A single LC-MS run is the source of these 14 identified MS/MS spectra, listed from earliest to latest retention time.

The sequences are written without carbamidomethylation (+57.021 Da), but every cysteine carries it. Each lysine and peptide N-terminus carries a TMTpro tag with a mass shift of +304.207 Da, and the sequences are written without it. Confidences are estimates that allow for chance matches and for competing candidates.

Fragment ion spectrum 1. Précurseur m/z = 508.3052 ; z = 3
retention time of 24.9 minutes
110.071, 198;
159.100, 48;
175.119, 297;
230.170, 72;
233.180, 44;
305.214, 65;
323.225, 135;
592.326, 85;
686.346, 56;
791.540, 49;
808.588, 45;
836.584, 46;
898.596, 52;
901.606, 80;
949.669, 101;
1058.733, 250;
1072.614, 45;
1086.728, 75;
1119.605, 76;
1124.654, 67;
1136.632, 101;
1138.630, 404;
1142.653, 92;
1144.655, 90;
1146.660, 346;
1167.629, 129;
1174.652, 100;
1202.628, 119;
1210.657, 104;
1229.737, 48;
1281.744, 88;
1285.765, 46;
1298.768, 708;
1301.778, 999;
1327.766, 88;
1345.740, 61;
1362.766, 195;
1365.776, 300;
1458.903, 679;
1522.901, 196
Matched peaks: y1 = 175.12; b2 = 836.58; b3 = 949.67; b4 = 1086.73; a2 = 808.59; a4 = 1058.73; precursor = 1522.90; Imm-H = 110.07; intact tag = 305.21
Peptide: KVLHM[Oxidation]DR
Assignment confidence: 90%
Modifications: oxidation on M5
Chemical formula: C54[13C]14H117N15[15N]4O17S
Bond coverage: 4 of 6

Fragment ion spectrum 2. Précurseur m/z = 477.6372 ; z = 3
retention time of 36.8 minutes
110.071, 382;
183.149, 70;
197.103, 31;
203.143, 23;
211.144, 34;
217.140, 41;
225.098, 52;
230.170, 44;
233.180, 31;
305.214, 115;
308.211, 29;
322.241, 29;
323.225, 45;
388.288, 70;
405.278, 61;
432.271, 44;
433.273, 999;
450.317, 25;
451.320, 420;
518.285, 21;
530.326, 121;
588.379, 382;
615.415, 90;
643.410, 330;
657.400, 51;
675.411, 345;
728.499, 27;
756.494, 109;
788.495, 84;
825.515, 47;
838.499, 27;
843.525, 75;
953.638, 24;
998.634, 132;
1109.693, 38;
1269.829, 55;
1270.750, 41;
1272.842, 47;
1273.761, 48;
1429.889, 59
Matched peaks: y1 = 451.32; y2 = 588.38; y3 = 675.41; y4 = 788.50; y6 = 998.63; b1 = 433.27; b2 = 530.33; b3 = 643.41; b4 = 756.49; b5 = 843.53; y3-H2O = 657.40; b5-H2O = 825.52; a1 = 405.28; a3 = 615.42; a4 = 728.50; int PL-CO = 183.15; int SH-CO = 197.10; int PL = 211.14; int SH = 225.10; Imm-H = 110.07; intact tag = 305.21
Peptide: QPLLSHK
Assignment confidence: 99%
Modifications: only the fixed ones
Chemical formula: C53[13C]14H113N13[15N]4O16
Bond coverage: 6 of 6

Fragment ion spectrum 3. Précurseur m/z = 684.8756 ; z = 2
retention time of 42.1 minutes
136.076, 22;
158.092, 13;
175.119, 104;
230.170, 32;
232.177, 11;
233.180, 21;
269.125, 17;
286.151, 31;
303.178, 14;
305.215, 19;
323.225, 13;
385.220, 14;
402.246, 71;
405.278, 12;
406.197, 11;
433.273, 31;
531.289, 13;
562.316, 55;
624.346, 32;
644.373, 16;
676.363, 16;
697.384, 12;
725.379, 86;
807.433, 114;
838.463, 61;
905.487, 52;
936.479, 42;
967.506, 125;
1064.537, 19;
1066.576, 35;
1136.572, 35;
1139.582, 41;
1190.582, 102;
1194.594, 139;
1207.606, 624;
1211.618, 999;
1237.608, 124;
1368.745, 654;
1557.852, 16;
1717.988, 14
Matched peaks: y1 = 175.12; y2 = 303.18; y3 = 402.25; y4 = 531.29; y5 = 644.37; y6 = 807.43; y7 = 936.48; b1 = 433.27; b2 = 562.32; b3 = 725.38; b4 = 838.46; b5 = 967.51; b6 = 1066.58; y1-NH3 = 158.09; y2-NH3 = 286.15; y3-NH3 = 385.22; a1 = 405.28; a3 = 697.38; precursor-NH3++ = 676.36; precursor = 1368.75; int EYL = 406.20; Imm-Y = 136.08; intact tag = 305.22
Peptide: QEYLEVQR
Assignment confidence: 99%
Modifications: only the fixed ones
Chemical formula: C54[13C]7H98N14[15N]2O19
Bond coverage: 7 of 7

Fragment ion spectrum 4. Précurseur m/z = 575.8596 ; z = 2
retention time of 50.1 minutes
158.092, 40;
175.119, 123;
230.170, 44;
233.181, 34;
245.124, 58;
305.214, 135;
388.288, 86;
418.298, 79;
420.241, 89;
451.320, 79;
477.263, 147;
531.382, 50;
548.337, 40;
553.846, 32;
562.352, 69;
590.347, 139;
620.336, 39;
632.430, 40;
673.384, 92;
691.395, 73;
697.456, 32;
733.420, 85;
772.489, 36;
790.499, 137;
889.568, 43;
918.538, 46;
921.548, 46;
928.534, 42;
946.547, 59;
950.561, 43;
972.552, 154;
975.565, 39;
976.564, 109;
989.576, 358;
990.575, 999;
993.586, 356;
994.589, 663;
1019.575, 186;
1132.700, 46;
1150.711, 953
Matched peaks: y1 = 175.12; y6 = 620.34; y7 = 733.42; b1 = 418.30; b2 = 531.38; b3 = 632.43; b5 = 790.50; b6 = 889.57; y1-NH3 = 158.09; y2-NH3 = 245.12; b5-H2O = 772.49; precursor = 1150.71; intact tag = 305.21
Peptide: LLTTGVSR
Assignment confidence: 90%
Modifications: only the fixed ones
Chemical formula: C44[13C]7H92N12[15N]2O15
Bond coverage: 6 of 7

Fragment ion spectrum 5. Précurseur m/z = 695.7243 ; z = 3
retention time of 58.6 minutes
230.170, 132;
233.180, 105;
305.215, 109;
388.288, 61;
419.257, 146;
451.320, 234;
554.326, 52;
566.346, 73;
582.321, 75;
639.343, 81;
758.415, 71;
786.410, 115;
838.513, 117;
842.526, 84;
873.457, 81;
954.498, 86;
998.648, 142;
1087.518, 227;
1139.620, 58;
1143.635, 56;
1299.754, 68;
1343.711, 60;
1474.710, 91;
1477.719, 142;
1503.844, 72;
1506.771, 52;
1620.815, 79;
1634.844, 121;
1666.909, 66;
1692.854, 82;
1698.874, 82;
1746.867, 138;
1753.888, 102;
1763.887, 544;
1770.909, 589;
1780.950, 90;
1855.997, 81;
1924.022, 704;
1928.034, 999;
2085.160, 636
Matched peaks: y1 = 451.32; y2 = 566.35; y3 = 998.65; y5 = 1299.75; y7 = 1503.84; y8 = 1666.91; b1 = 419.26; b2 = 582.32; b3 = 639.34; b4 = 786.41; b6 = 1087.52; b8 = 1634.84; a2 = 554.33; a4 = 758.42; precursor = 2085.16; intact tag = 305.22
Peptide: NYGFWDKDK
Assignment confidence: 99%
Modifications: only the fixed ones
Chemical formula: C79[13C]21H148N16[15N]6O25
Bond coverage: 7 of 8

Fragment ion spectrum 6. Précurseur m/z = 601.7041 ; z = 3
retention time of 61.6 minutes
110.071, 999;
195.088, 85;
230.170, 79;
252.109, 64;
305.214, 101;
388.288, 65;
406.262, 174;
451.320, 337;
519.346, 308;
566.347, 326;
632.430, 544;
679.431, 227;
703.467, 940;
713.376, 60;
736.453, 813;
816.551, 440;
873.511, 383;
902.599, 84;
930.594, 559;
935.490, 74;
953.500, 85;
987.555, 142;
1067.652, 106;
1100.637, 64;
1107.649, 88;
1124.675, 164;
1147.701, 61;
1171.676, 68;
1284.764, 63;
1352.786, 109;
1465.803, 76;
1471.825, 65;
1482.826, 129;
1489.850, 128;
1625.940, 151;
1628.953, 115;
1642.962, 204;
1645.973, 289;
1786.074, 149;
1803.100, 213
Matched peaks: y1 = 451.32; y2 = 566.35; y3 = 679.43; y4 = 736.45; y5 = 873.51; y6 = 987.56; y7 = 1100.64; y8 = 1171.68; y9 = 1284.76; b1 = 406.26; b2 = 519.35; b3 = 632.43; b4 = 703.47; b5 = 816.55; b6 = 930.59; b7 = 1067.65; b8 = 1124.68; b10 = 1352.79; b8-NH3 = 1107.65; a6 = 902.60; precursor = 1803.10; int HG = 195.09; int NH = 252.11; Imm-H = 110.07; intact tag = 305.21
Peptide: TILALNHGLDK
Assignment confidence: 99%
Modifications: only the fixed ones
Chemical formula: C69[13C]14H141N17[15N]4O22
Bond coverage: 10 of 10

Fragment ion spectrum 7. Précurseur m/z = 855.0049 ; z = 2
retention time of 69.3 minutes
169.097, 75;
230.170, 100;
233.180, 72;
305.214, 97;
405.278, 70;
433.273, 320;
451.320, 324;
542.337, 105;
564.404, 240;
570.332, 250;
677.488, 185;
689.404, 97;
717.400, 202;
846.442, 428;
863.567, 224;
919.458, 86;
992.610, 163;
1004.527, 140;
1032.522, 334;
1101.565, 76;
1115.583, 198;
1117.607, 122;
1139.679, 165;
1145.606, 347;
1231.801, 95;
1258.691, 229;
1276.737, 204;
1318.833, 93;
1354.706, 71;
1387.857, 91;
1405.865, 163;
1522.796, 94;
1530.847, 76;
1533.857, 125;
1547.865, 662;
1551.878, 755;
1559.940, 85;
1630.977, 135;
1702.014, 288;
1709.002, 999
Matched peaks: y1 = 451.32; y2 = 564.40; y3 = 677.49; y4 = 863.57; y5 = 992.61; y6 = 1139.68; y7 = 1276.74; b1 = 433.27; b2 = 570.33; b3 = 717.40; b4 = 846.44; b5 = 1032.52; b6 = 1145.61; b7 = 1258.69; a1 = 405.28; a2 = 542.34; a3 = 689.40; a5 = 1004.53; a6 = 1117.61; precursor = 1709.00; intact tag = 305.21
Peptide: QHFEWLLK
Assignment confidence: 99%
Modifications: only the fixed ones
Chemical formula: C70[13C]14H127N15[15N]4O18
Bond coverage: 7 of 7

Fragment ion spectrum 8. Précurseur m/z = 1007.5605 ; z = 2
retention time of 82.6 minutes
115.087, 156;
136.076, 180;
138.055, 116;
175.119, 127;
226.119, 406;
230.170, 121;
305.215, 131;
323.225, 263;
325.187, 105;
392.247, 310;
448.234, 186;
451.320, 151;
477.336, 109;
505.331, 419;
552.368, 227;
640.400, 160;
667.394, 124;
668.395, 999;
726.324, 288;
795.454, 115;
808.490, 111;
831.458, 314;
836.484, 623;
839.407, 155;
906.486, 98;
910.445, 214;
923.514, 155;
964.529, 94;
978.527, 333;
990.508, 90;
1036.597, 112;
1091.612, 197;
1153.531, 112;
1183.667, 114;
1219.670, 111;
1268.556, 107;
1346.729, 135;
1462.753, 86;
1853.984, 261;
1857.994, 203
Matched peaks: y1 = 451.32; y2 = 552.37; y3 = 667.39; y4 = 795.45; y5 = 923.51; y6 = 1036.60; y7 = 1183.67; y8 = 1346.73; b1 = 392.25; b2 = 505.33; b3 = 668.40; b4 = 831.46; b5 = 978.53; b6 = 1091.61; b7 = 1219.67; b9 = 1462.75; y5-NH3 = 906.49; a2 = 477.34; a3 = 640.40; Imm-Y = 136.08; intact tag = 305.22
Peptide: SLYYFIQQDTK
Assignment confidence: 99%
Modifications: only the fixed ones
Chemical formula: C82[13C]14H146N16[15N]4O26
Bond coverage: 10 of 10

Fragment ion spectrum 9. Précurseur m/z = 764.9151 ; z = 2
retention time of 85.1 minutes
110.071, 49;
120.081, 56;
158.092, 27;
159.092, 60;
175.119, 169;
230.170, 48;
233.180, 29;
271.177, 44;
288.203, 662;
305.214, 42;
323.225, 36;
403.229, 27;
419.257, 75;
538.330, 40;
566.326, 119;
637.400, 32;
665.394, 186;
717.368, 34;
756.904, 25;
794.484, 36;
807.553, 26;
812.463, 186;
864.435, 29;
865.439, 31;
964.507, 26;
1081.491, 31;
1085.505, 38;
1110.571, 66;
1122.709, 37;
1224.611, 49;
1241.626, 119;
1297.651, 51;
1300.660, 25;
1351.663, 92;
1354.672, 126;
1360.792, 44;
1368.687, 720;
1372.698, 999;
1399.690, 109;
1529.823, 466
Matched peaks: y1 = 175.12; y2 = 288.20; y3 = 403.23; y5 = 717.37; y6 = 864.44; y8 = 1110.57; b1 = 419.26; b2 = 566.33; b3 = 665.39; b4 = 812.46; b7 = 1241.63; y1-NH3 = 158.09; y2-NH3 = 271.18; b7-NH3 = 1224.61; a2 = 538.33; a3 = 637.40; Imm-F = 120.08; Imm-W = 159.09; intact tag = 305.21; y6 M+1 = 865.44
Peptide: NFVFWQDIR
Assignment confidence: 99%
Modifications: only the fixed ones
Chemical formula: C67[13C]7H106N16[15N]2O17
Bond coverage: 7 of 8

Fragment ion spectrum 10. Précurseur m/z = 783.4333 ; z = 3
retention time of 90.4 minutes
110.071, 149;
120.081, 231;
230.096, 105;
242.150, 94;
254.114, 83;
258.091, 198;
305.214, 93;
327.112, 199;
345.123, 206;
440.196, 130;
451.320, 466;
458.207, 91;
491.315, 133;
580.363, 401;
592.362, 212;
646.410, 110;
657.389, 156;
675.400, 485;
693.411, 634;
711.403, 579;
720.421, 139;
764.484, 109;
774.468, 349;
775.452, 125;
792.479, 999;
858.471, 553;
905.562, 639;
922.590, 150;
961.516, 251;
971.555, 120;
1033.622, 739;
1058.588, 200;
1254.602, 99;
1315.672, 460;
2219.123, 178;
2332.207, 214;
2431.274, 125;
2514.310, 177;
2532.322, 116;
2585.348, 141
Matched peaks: y1 = 451.32; y2 = 580.36; y3 = 711.40; y4 = 858.47; y5 = 971.56; y6 = 1058.59; y8 = 1315.67; b2 = 491.32; b3 = 592.36; b4 = 693.41; b5 = 792.48; b6 = 905.56; b7 = 1033.62; b4-H2O = 675.40; b5-H2O = 774.47; a5 = 764.48; int PC-CO = 230.10; int LQ = 242.15; int PC = 258.09; int PCS-H2O = 327.11; int PCS = 345.12; int PCSL = 458.21; Imm-F = 120.08; intact tag = 305.21
Peptide: SVTTVLQPCSLFMEK
Assignment confidence: 99%
Modifications: only the fixed ones
Chemical formula: C92[13C]14H176N20[15N]4O30S2
Bond coverage: 12 of 14

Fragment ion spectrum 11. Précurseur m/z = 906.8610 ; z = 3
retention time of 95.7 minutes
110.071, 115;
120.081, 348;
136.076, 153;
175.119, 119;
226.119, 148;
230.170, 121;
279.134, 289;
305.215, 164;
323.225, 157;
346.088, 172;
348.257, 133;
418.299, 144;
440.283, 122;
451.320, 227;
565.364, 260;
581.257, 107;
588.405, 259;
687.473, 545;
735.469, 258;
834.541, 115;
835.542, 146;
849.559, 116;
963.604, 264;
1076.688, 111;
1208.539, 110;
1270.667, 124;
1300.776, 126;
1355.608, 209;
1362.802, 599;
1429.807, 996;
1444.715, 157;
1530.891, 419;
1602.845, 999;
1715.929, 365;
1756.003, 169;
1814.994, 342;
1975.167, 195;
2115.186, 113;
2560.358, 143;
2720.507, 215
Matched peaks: y1 = 451.32; y2 = 565.36; y4 = 735.47; b1 = 418.30; b3 = 588.41; b4 = 687.47; b5 = 834.54; int PPEQE = 581.26; Imm-F = 120.08; intact tag = 305.22
Peptide: IGIVFQISQPPEQELGINK
Assignment confidence: 90%
Modifications: only the fixed ones
Chemical formula: C112[13C]14H206N26[15N]4O35
Bond coverage: 7 of 18

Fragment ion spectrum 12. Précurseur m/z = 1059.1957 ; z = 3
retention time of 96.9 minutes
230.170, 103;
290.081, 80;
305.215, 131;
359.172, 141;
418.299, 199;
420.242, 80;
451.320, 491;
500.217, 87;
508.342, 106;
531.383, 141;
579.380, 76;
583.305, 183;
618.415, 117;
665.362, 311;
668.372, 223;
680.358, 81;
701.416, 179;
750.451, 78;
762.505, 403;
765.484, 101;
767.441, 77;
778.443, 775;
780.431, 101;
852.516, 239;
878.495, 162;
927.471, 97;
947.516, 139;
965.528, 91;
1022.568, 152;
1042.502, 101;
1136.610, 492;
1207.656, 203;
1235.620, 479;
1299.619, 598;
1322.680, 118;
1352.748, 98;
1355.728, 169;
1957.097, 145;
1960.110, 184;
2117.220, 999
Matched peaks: y1 = 451.32; y2 = 508.34; y3 = 668.37; y4 = 767.44; y5 = 927.47; y9 = 1299.62; b3 = 665.36; b4 = 778.44; b6 = 1022.57; b7 = 1136.61; y9-CH4SO = 1235.62; a4 = 750.45; int PFN = 359.17; int PLCE = 500.22; intact tag = 305.22
Peptide: SLCIPFNPLCELQPGAM[Oxidation]CVCGK
Assignment confidence: 90%
Modifications: oxidation on M17
Chemical formula: C124[13C]14H225N31[15N]4O39S5
Bond coverage: 10 of 21

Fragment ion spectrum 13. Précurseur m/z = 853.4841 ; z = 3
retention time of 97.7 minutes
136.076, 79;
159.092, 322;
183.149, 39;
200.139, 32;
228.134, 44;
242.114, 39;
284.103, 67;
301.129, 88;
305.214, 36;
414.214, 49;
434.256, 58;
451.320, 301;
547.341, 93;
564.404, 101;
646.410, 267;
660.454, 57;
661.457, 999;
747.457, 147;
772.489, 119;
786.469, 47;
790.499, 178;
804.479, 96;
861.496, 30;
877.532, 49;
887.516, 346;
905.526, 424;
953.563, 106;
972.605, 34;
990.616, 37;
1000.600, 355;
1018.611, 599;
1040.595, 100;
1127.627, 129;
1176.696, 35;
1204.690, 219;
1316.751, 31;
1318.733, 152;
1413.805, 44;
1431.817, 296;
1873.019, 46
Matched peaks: y1 = 451.32; y2 = 564.40; y3 = 661.46; y4 = 790.50; y5 = 953.56; y6 = 1040.60; y7 = 1127.63; b1 = 434.26; b2 = 547.34; b3 = 646.41; b4 = 747.46; b5 = 804.48; b6 = 905.53; b7 = 1018.61; b8 = 1204.69; b9 = 1318.73; b10 = 1431.82; y4-H2O = 772.49; b5-H2O = 786.47; b6-H2O = 887.52; b7-H2O = 1000.60; b10-H2O = 1413.81; a6 = 877.53; a7 = 990.62; a8 = 1176.70; int NL-CO = 200.14; int NL = 228.13; int WN = 301.13; int LWN = 414.21; Imm-Y = 136.08; Imm-W = 159.09; intact tag = 305.21
Peptide: ELVTGTLWNLSSYEPLK
Assignment confidence: 99%
Modifications: only the fixed ones
Chemical formula: C106[13C]14H190N22[15N]4O34
Bond coverage: 16 of 16

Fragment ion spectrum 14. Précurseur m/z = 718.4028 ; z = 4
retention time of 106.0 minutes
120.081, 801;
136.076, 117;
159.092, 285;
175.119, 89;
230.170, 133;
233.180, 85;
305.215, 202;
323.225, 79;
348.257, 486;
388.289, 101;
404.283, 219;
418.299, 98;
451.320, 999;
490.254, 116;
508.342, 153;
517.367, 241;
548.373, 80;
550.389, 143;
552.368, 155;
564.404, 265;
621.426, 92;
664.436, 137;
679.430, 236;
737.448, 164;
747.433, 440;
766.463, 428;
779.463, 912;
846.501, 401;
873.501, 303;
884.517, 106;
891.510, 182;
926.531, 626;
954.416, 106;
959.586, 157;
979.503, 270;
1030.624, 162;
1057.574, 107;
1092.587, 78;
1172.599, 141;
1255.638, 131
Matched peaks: y1 = 451.32; y2 = 552.37; y5 = 737.45; y6 = 884.52; b5 = 747.43; b6 = 846.50; b7 = 959.59; b8 = 1030.62; a1 = 348.26; a3 = 548.37; Imm-F = 120.08; Imm-W = 159.09; intact tag = 305.22
Peptide: ALSGNVIAWAESQIEIFGGATK
Assignment confidence: 90%
Modifications: only the fixed ones
Chemical formula: C118[13C]14H210N28[15N]4O38
Bond coverage: 8 of 21

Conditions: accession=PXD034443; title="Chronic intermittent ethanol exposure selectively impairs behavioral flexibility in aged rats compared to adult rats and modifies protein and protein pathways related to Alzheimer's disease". The sample was prepared from Rattus norvegicus. Conditions of this sample: material: hippocampus; time: aged (70 weeks old at start); tmt mix: ethanol gavage and water gavage rats; fraction: 15. Peptides were generated by digestion with trypsin. MS used: Q Exactive HF.